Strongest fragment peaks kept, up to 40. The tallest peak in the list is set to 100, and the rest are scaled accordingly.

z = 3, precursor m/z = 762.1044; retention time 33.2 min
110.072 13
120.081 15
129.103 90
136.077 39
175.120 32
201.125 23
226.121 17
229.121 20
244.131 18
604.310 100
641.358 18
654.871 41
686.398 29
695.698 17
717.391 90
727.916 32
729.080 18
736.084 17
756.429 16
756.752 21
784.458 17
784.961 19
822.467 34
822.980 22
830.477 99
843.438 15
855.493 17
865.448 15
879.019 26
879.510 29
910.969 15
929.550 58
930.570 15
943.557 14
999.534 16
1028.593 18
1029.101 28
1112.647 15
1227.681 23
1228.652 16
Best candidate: VEGNKLTLSGIDKVLLGETAAR
Confidence: almost certain
Alternatives: none close
Molecular formula: C99H174N28O33
Explained intensity: 63%
Bonds covered: 13 of 21
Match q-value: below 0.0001
Source protein: Large ribosomal subunit protein uL6 (rplF, A0A4P6HSQ8)
Residues: 125-146
Peak labels:
110.072 13 none
120.081 15 none
129.103 90 none
136.077 39 none
175.120 32 y1
201.125 23 a2
226.121 17 none
229.121 20 b2
244.131 18 int(DK)
604.310 100 y6
641.358 18 b6
654.871 41 none
686.398 29 none
695.698 17 none
717.391 90 y7
727.916 32 b14²⁺
729.080 18 y21³⁺
736.084 17 none
756.429 16 prec-NH3³⁺
756.752 21 none
784.458 17 b15²⁺
784.961 19 b15²⁺ isotope
822.467 34 y16²⁺
822.980 22 none
830.477 99 y8
843.438 15 none
855.493 17 b8
865.448 15 none
879.019 26 y17²⁺
879.510 29 none
910.969 15 none
929.550 58 y9
930.570 15 none
943.557 14 none
999.534 16 b10
1028.593 18 y20²⁺
1029.101 28 y20²⁺ isotope
1112.647 15 b11
1227.681 23 b12
1228.652 16 none

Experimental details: Sample details: material: cells; genotype: wild type; treatment: electron donor: ethanol; dose: 20 mM; medium: sulfate basal medium with cobalt and vitamin B12; time: mid-exponential phase. Peptides were generated by digestion with trypsin. Instrument: Orbitrap Exploris 480; fragmentation: HCD.